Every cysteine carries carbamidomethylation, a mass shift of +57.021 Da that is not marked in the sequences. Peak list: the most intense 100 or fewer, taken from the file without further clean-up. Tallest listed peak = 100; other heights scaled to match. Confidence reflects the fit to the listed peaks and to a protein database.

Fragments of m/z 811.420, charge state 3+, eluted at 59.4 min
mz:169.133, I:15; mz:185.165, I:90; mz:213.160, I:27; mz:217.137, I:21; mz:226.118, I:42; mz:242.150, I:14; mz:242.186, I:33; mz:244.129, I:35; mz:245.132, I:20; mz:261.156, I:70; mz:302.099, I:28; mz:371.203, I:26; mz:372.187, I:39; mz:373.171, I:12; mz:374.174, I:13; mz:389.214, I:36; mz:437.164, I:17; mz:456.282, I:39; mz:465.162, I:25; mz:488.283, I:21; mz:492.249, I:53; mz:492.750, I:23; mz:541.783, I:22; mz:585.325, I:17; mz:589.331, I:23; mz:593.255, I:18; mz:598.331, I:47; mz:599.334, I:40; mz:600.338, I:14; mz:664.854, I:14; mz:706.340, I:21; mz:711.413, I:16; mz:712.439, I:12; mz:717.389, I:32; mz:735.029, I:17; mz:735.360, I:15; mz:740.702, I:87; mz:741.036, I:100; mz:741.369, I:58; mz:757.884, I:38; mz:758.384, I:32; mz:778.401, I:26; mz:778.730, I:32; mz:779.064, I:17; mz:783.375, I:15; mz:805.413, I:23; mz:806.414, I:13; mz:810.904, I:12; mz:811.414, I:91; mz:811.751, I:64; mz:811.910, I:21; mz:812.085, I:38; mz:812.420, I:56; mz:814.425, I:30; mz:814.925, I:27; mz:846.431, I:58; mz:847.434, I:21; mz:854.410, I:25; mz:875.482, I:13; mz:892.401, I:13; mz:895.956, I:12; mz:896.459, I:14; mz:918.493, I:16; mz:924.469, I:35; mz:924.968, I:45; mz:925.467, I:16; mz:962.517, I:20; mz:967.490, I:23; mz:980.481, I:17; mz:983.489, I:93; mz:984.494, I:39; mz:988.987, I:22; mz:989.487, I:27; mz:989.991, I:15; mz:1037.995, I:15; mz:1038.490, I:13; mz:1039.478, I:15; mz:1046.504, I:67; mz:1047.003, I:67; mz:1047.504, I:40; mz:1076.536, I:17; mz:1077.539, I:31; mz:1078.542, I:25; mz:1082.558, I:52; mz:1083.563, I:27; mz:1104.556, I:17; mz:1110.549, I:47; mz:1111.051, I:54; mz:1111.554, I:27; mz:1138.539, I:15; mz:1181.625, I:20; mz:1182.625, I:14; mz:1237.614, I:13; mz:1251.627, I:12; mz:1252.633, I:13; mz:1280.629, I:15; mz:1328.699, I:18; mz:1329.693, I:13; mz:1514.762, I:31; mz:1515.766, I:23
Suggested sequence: VLKDEGYIGEFVVHEQTVQNK 0.99
Mods: none | Matched intensity: 81% | Measured neutral mass: 2431.238 Da | Order not shown by the fragments: G9-E10, N20-K21
Labelled peaks: y_2 261.16, y_3 389.21, y_4 488.28, y_5 589.33, y_6 717.39, y_7 846.43, y_8 983.49, y_8++ 492.25, y_9 1082.56, y_9++ 541.78, y_10 1181.63, y_11 1328.70, y_11++ 664.85, y_13 1514.76, y_13++ 757.88, y_14++ 814.43, y_15++ 895.96, y_16++ 924.47, y_17++ 988.99, y_18++ 1046.50, y_19++ 1110.55, y_19+++ 740.70, y_20+++ 778.40, b_2 213.16, b_4 456.28, b_5 585.33, b_7 805.41, b_8 918.49, b_10 1104.56, b_11 1251.63, y_2-NH3 244.13, y_3-H2O 371.20, y_3-NH3 372.19, y_17-NH3++ 980.48, y_18-NH3++ 1038.00, b_19-H2O++ 1077.54, a_2 185.17, precursor+++ 811.41, internal LK 242.19, internal DEG 302.10, internal KDE 373.17, internal DEGY 465.16, y_8++ isotope 492.75, y_19+++ isotope 741.04, y_19+++ 2nd isotope 741.37, y_13++ isotope 758.38, y_20+++ isotope 778.73, y_20+++ 2nd isotope 779.06, b_7 isotope 806.41, precursor+++ isotope 811.75, precursor+++ 2nd isotope 812.09, precursor+++ 3rd isotope 812.42, y_14++ isotope 814.93, y_7 isotope 847.43, y_15++ isotope 896.46, y_16++ isotope 924.97, y_16++ 2nd isotope 925.47, y_8 isotope 984.49, y_17++ isotope 989.49, y_17++ 2nd isotope 989.99, y_18-NH3++ isotope 1038.49, y_18++ isotope 1047.00, y_18++ 2nd isotope 1047.50, y_9 isotope 1083.56, y_19++ isotope 1111.05, y_19++ 2nd isotope 1111.55, y_10 isotope 1182.63, b_11 isotope 1252.63, y_11 isotope 1329.69, y_13 isotope 1515.77
Probably mixed in: LMEAVDSYIPTPQR/2 at m/z 810.41, with b_2 245.13, b_3 374.17, y_5 598.33, y_6 711.41, y_9 1076.54

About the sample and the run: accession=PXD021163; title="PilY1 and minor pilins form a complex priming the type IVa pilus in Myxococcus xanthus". The specimen is from Myxococcus xanthus DK 1622. Sample conditions: strain: DK1622 derivative. Proteins were proteolysed with trypsin. Spectra were acquired on Q Exactive.